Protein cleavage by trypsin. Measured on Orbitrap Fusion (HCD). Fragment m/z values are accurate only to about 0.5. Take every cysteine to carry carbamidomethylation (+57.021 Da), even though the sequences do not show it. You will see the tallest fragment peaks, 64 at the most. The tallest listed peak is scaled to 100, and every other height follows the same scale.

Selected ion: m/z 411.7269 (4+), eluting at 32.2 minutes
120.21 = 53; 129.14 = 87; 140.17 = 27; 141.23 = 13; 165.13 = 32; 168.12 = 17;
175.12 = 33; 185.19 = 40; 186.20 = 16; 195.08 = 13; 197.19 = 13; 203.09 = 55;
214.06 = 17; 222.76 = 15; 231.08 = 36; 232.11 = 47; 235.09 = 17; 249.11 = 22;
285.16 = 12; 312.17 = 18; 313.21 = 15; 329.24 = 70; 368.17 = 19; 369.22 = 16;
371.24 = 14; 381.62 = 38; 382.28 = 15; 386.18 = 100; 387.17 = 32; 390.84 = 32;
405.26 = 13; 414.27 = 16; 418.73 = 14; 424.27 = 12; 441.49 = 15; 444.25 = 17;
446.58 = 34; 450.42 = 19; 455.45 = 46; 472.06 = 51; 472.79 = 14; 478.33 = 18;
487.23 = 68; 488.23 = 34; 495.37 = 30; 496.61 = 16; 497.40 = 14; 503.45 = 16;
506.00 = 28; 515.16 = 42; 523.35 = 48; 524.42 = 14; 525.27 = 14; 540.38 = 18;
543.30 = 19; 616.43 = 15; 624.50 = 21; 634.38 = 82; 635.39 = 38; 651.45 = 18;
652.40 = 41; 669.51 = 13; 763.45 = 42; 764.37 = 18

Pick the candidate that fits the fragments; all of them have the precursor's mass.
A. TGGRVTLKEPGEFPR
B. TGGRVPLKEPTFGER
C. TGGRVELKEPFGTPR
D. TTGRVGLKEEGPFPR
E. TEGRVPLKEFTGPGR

E

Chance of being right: 99%
Fragment assignments: 120.21 -> imm(F), 165.13 -> y3(2+), 175.12 -> y1, 203.09 -> a2, 222.76 -> b4(2+), 231.08 -> b2, 232.11 -> y2, 312.17 -> y3-NH3, 329.24 -> y3, 382.28 -> y7(2+), 386.18 -> y4, 387.17 -> y4 iso1, 441.49 -> b8(2+), 444.25 -> b4, 446.58 -> y8(2+), 487.23 -> y5, 506.00 -> b9(2+), 515.16 -> y14(3+), 543.30 -> b5, 634.38 -> y6, 635.39 -> y6 iso1, 763.45 -> y7, 764.37 -> y7 iso1